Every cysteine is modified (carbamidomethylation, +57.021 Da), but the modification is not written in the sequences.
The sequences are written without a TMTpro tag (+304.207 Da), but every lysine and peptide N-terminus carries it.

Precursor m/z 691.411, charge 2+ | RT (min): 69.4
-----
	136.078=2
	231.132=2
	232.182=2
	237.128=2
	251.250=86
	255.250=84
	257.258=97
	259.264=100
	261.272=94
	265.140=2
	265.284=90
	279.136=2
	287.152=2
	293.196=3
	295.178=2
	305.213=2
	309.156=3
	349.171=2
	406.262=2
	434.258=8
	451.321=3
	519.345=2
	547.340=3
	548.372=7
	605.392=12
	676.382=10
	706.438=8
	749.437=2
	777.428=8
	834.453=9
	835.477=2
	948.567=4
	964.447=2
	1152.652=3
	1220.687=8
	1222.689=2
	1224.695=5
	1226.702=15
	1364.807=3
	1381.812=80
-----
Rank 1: ELETGPK
Confidence in the match: probable, 90%
PTMs: only the fixed ones
Calculated monoisotopic mass: 1380.8110 Da
Explained intensity: 21%
Cleavages seen: 6 of 6
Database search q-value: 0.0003
Protein: Src substrate cortactin (Cttn, G3HQ69)
Position in protein: 73-79
Protein's organism: Cricetulus griseus
Precursor neutral mass: 1380.807 Da
Residues whose order the peaks leave open: none
Explained peaks: 451.321 y1, 548.372 y2, 605.392 y3, 706.438 y4, 835.477 y5, 948.567 y6, 434.258 b1, 547.340 b2, 676.382 b3, 777.428 b4, 834.453 b5, 406.262 a1, 519.345 a2, 749.437 a4, 1381.812 precursor, 305.213 cleaved tag

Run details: Origin (species): Cricetulus griseus. Conditions of this sample: run type: fraction series; strain: CHO-K1 GS; material: cells; extract: tryptic peptides, high pH reversed-phase fraction; fraction: fraction 2. Enzyme: trypsin. Instrument | timsTOF Pro.